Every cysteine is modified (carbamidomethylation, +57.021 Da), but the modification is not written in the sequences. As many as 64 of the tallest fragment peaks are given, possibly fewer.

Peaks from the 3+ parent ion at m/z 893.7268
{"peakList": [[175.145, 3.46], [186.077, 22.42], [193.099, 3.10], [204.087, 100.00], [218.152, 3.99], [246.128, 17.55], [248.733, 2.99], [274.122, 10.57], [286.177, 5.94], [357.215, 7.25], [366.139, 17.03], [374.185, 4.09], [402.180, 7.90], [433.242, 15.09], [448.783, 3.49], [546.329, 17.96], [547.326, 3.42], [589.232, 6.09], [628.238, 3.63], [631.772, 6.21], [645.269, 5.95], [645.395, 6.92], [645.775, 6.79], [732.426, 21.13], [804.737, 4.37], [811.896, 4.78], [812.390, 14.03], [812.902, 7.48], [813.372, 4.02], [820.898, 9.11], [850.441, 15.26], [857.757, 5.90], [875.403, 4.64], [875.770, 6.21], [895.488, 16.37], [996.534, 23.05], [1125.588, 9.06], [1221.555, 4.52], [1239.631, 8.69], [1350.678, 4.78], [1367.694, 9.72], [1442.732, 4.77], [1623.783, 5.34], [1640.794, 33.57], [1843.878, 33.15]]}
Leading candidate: CLQNETYSVLSQAK carrying about 1038 Da of N-glycan of unsettled composition [90%]
Peak assignments: y2 at 218.152 | y4 at 433.242 | y5 at 546.329 | y6 at 645.395 | y7 at 732.426 | y8 at 895.488 | y9 at 996.534 | y10 at 1125.588 | y11 at 1239.631 | y12 at 1367.694 | b2 at 274.122 | b3 at 402.180 | b5 at 645.269 | y12-NH3 at 1350.678 | b5-NH3 at 628.238 | a2 at 246.128 | a3 at 374.185 | ox HexNAc-H2O at 186.077 | ox HexNAc at 204.087 | ox HexHexNAc at 366.139 | Y0^2 at 820.898 | Y0 at 1640.794 | Y1 at 1843.878

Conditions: The sample material stems from Mustela nigripes. Experimental condition: material: semen (pooled by diet group); method: C18 nanoLC 60 min, Orbitrap Exploris 480, data-dependent acquisition. Proteolytic enzyme: trypsin.